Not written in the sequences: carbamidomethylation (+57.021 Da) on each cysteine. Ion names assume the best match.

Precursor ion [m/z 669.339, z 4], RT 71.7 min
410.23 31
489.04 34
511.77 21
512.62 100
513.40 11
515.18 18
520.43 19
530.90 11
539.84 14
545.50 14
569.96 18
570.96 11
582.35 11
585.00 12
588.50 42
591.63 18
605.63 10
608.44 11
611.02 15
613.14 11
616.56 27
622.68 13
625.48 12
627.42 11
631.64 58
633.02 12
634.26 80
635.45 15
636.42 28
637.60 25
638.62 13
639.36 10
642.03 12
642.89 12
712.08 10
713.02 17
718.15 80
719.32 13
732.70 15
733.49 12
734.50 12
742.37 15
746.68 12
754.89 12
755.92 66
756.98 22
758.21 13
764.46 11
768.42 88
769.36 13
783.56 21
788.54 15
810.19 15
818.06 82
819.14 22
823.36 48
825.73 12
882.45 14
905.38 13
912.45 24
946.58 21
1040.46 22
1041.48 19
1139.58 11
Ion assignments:
- 410.23: y4
- 489.04: b15(3+) or b5
- 512.62: b16(3+) or b10(2+)
- 588.50: b18(3+)
- 631.64: b19(3+)
- 718.15: b21(3+)
- 755.92: b22(3+)
- 768.42: y15(2+) or b16(2+)
- 783.56: y7
- 818.06: b17(2+)
- 912.45: y8
- 946.58: b19(2+)
- 1040.46: y9
- 1041.48: y9 isotope
- 1139.58: y10 or b11
Proposed peptide: GR[+10.0083]PAPGFHHGDGPGNAVQEIM[+15.9949]IPASK[+8.0142]
Match confidence: 0.90
Theoretical neutral mass: 2673.3201 Da
Explained intensity: 46%
Backbone bonds with an ion: 5 of 25
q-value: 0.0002
Protein: Far upstream element-binding protein 1 (FUBP1, Q96AE4)
Position in protein: 171-196

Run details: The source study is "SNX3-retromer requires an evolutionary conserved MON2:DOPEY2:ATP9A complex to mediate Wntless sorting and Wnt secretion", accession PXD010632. The specimen is from Homo sapiens. Experimental condition: strain: RPE-1; material: cell lysate; extract: GFP nanotrap immunoprecipitation; silac channels: GFP (light), GFP-SNX3 (medium), GFP-SNX12 (heavy). Proteins were digested with trypsin. Instrument used: LTQ Orbitrap Velos. Fragmentation used: CID. MS2 resolution: low (0.5 m/z tolerance).